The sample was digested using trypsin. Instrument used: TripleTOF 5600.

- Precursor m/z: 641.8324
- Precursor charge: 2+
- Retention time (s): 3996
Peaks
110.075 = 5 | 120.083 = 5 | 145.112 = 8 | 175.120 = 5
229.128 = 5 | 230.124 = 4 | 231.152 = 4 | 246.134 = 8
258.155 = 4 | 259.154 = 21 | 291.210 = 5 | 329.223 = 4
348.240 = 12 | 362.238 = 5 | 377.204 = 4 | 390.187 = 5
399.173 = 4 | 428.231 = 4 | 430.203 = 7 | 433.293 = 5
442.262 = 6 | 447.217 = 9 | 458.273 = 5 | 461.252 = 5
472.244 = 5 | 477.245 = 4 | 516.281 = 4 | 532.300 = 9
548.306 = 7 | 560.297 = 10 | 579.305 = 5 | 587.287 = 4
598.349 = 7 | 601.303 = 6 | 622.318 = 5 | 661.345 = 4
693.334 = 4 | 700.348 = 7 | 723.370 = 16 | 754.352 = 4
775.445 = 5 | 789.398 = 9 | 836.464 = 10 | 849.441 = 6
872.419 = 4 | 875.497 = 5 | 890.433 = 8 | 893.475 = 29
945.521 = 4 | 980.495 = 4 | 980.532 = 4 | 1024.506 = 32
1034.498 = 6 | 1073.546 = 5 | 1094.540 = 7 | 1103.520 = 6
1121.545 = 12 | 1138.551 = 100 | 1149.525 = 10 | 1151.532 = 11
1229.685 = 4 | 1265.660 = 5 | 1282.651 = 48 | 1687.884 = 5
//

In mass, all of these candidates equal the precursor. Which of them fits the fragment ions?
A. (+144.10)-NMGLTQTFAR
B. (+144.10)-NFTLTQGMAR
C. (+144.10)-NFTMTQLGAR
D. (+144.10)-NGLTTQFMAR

(+144.10)-NMGLTQTFAR, labeled A.

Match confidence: 99%
Annotated peaks: y1 at 175.120 | y6 at 723.370 | y7 at 836.464 | y8 at 893.475 | y9 at 1024.506 | b1 at 259.154 | b2 at 390.187 | b3 at 447.217 | b4 at 560.297 | b5 at 661.345 | b6 at 789.398 | y2-NH3 at 229.128 | y4-NH3 at 477.245 | a4 at 532.300 | Imm-F at 120.083